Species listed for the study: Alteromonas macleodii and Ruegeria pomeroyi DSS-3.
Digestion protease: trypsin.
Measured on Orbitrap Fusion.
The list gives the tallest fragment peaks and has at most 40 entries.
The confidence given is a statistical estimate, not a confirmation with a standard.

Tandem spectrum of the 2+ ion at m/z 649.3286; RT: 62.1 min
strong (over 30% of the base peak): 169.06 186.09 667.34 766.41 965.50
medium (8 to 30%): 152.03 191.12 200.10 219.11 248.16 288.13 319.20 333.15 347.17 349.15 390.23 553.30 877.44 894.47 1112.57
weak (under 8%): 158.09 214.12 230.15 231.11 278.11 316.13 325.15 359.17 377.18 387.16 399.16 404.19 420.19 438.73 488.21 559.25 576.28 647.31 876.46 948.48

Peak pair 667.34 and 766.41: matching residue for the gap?
Difference 99.07, in line with valine (V) (residue mass 99.07).

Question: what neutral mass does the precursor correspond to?
Subtract 1.00728 from the m/z and multiply the result by 2: 1296.643 Da.

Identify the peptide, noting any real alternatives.
* GQFAQVNYAATK (prob. 99%)

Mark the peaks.
b(2) = 186.09; b(2)-NH3 = 169.06; y(9) = 965.50; y(7) = 766.41; y(6) = 667.34; b(3) = 333.15; y(10) = 1112.57; y(8) = 894.47; y(4) = 390.23; y(3) = 319.20; y(2) = 248.16; y(8)-NH3 = 877.44; y(5) = 553.30; internal QFA = 347.17; internal FA-CO = 191.12; internal FA = 219.11; internal NYA = 349.15; internal AQ = 200.10; internal NY = 278.11; b(3)-NH3 = 316.13; b(4) = 404.19; internal NYAA = 420.19; y(8)-H2O²⁺ = 438.73; b(4)-NH3 = 387.16; internal VNY = 377.18; y(8)-H2O = 876.46; y(9)-NH3 = 948.48; internal VN = 214.12; a(2) = 158.09; y(2)-H2O = 230.15